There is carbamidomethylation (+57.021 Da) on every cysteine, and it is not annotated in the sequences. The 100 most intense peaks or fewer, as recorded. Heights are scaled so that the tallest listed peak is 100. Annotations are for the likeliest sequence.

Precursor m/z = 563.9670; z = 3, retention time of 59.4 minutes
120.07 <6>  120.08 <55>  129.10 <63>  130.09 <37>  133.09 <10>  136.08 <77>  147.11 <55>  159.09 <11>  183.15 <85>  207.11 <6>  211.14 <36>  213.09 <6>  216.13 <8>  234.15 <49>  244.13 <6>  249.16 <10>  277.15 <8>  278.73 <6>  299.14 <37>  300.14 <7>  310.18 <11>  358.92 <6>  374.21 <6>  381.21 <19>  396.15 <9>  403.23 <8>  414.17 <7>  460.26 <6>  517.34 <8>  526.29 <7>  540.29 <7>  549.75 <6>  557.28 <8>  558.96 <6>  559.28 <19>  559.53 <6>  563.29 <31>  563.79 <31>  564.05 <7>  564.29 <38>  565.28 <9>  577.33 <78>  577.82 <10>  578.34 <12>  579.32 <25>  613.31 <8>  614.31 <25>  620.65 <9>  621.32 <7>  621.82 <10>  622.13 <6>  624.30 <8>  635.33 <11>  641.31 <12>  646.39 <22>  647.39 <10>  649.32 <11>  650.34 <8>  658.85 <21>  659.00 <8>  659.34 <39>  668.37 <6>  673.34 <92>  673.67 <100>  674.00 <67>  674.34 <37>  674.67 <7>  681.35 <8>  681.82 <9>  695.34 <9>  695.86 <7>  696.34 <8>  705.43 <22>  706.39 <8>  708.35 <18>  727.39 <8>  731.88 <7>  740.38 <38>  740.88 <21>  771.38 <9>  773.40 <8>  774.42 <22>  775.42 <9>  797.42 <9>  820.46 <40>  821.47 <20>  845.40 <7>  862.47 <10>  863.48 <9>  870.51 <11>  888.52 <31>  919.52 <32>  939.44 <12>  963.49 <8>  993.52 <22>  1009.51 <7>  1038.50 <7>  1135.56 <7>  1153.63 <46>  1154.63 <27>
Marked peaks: 120.08 [imm(F)], 129.10 [y1-18], 130.09 [y1-17], 136.08 [imm(Y)], 147.11 [y1], 183.15 [a2], 211.14 [b2], 216.13 [int DK-28], 244.13 [int DK], 249.16 [int LY-28], 277.15 [int LY], 310.18 [y2], 374.21 [b3], 381.21 [y3], 396.15 [int YYS-18], 414.17 [int YYS], 460.26 [y8^2], 557.28 [b9^2], 577.33 [y5], 578.34 [y5 iso1], 624.30 [b5], 650.34 [y11-17^2], 658.85 [y11^2], 705.43 [y6], 731.88 [y12-17^2], 740.38 [y12^2], 740.88 [y12^2 iso1], 771.38 [b6], 820.46 [y7], 821.47 [y7 iso1], 919.52 [y8], 1153.63 [y10], 1154.63 [y10 iso1]
Sequence: PLYYSFVDKPVAYK
How sure: near certain
Modifications: none; Elemental formula: C84H120N16O21; Precursor error: -1.3 ppm; Intensity explained: 45%; Taxon: Homo sapiens; Order not shown by the fragments: P1-L2, P10-V11

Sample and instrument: This sample is of Homo sapiens origin. The sample: strain: U2OS; treatment: hydroxyurea; time: 2 h; extract: His10-SUMO-2 conjugate purification (denaturing). The peptides come from proteins digested with trypsin. Fragmentation was carried out by HCD.